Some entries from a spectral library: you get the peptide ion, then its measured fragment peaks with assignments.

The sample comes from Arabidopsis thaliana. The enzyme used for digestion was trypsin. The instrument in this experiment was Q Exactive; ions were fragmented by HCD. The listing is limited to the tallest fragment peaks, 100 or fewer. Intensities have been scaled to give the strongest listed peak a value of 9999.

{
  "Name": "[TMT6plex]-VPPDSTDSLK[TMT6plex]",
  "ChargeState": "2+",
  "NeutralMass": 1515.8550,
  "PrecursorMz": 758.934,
  "peakList": [[110.07, 962], [110.39, 850], [120.08, 1016], [136.08, 2189], [175.12, 1830], [175.43, 702], [226.70, 6396], [226.74, 6674], [230.17, 9999, "cleaved tag"], [241.45, 776], [248.18, 845], [301.24, 5048, "a1"], [329.24, 5683, "b1"], [359.21, 1064], [376.28, 2944, "y1"], [412.28, 765], [442.82, 759], [472.29, 1709], [546.30, 1080, "y8++"], [576.39, 1628, "y3"], [577.40, 956, "y3 isotope"], [585.38, 1424], [594.81, 5668, "y9++"], [613.24, 952, "int. PPDSTD"], [646.34, 1011], [691.42, 1019, "y4"], [792.43, 951], [879.51, 1750, "y6"], [931.49, 1240], [994.52, 1348, "y7"], [1038.38, 851], [1091.57, 2330, "y8"], [1188.63, 4250, "y9"], [1358.70, 1387], [1359.67, 1324], [1360.72, 967]]
}
Confidence: very strong, 99%

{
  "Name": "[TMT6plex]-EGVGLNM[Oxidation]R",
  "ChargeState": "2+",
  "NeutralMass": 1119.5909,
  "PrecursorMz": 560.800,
  "peakList": [[110.07, 196], [112.09, 225, "imm. R-NH3"], [116.07, 144], [158.09, 300, "y1-NH3"], [175.12, 762, "y1"], [198.09, 116], [201.10, 142], [226.72, 715], [230.17, 725, "cleaved tag"], [241.13, 226], [248.18, 302], [258.16, 193, "y2-CH4SO"], [331.22, 346, "a1"], [338.14, 161], [355.17, 179], [359.21, 384, "b1"], [376.27, 102], [416.23, 308, "b2"], [471.29, 260], [471.78, 101], [487.31, 526, "a3"], [492.79, 122], [493.29, 484], [493.78, 188], [511.77, 155], [515.30, 441, "b3"], [519.80, 179], [520.29, 269], [528.30, 336], [528.80, 9999, "parent-CH4SO++"], [542.30, 250, "y5-CH4SO"], [553.29, 253], [572.32, 1122, "b4"], [657.42, 409, "a5"], [685.41, 584, "b5"], [698.39, 766, "y7-CH4SO"], [771.45, 452, "a6"], [799.45, 762, "b6"], [827.44, 301], [881.45, 133], [882.47, 297], [884.46, 151], [898.47, 702], [899.47, 1526], [902.47, 865], [943.50, 298], [957.52, 126], [964.51, 157]]
}
Confidence: very strong, 99%

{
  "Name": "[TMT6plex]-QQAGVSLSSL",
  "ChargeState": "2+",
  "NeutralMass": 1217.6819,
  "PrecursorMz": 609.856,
  "peakList": [[110.07, 2025], [120.08, 3508], [136.08, 2861], [147.08, 1346], [160.12, 1012], [173.13, 1620], [175.12, 2920], [181.10, 1198], [219.14, 1556, "y2"], [226.70, 9999], [226.74, 7736], [230.17, 8227, "cleaved tag"], [248.18, 2739], [303.88, 1151], [312.16, 1075], [358.23, 1439, "b1"], [376.28, 4434], [470.67, 1166], [473.34, 1460], [486.29, 1786, "b2"], [540.33, 1085], [557.33, 2593, "b3"], [614.36, 5136, "b4"], [686.43, 1186], [711.88, 1476], [713.43, 3059, "b5"], [716.43, 1158], [782.45, 2326, "b6-H2O"], [800.46, 3938, "b6"], [958.63, 1406]]
}
Confidence: very strong, 99%

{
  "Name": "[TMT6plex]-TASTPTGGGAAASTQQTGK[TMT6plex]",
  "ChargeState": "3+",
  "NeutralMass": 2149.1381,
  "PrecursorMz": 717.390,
  "peakList": [[115.70, 616], [144.60, 687], [212.11, 686], [226.70, 2854], [226.73, 5580], [230.17, 3723, "cleaved tag"], [248.18, 1562], [281.13, 721], [370.17, 785, "int. PTGGG"], [376.28, 1236, "y1"], [433.30, 3928, "y2"], [441.21, 795, "int. PTGGGA"], [442.74, 1512], [451.75, 1994], [471.25, 2344], [480.26, 5839], [489.29, 947, "b3"], [515.77, 2636], [534.34, 3650, "y3"], [542.80, 644], [551.30, 812], [572.33, 1933, "b4-H2O"], [587.33, 2184, "y10-H2O++"], [588.33, 9999], [590.33, 3811, "b4"], [591.97, 766], [645.38, 1456, "y4-NH3"], [662.40, 3112, "y4"], [664.38, 803], [689.38, 4377], [708.90, 898], [773.45, 1280, "y5-NH3"], [788.43, 1097, "b6"], [790.47, 2059, "y5"], [830.10, 843], [891.52, 915, "y6"], [942.53, 713], [959.50, 2029, "b9"], [978.55, 973, "y7"], [1011.74, 763], [1030.54, 1291, "b10"], [1101.58, 1902, "b11"]]
}
Confidence: strong, 90%